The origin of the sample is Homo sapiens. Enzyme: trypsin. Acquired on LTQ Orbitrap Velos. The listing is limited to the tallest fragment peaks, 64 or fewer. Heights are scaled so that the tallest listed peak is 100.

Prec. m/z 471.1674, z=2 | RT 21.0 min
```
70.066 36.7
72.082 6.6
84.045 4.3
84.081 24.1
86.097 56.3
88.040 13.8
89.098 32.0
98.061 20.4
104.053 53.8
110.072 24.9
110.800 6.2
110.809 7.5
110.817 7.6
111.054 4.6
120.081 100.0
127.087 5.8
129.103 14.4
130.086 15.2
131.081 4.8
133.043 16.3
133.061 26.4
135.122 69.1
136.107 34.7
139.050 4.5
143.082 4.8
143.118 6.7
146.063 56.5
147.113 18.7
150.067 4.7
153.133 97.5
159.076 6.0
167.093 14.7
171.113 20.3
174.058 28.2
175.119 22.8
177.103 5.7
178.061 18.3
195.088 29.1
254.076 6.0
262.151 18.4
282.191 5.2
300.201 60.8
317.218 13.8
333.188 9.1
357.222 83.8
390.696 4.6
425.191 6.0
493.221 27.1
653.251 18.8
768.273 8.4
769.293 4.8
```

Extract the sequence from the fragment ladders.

For the precursor at m/z 471.1674 in charge state 2+, the neutral mass is 940.320 Da.

The y ions, taken from the C-terminus, build up from water plus a proton (19.018):
y1 175.119: +156.101 = R
y2 262.151: +87.032 = S
y3 333.188: +71.037 = A
y4 493.221: +160.033 = C(+57.02)
y5 653.251: +160.030 = C(+57.02)
y6 768.273: +115.022 = D
From the final y ion to the whole peptide (MH+): 173.05 = M with the terminal +42.01

Sequence matched: [+42.0106]-MDC[+57.0215]C[+57.0215]ASR (theoretical mass 940.320 Da).

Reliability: 99%
Ion assignments: imm. D (88.040), imm. M (104.053), imm. C(cam) (133.043), a1 (146.063), b1 (174.058), y1 (175.119), y2 (262.151), y3 (333.188), y4 (493.221), y5 (653.251), y6 (768.273)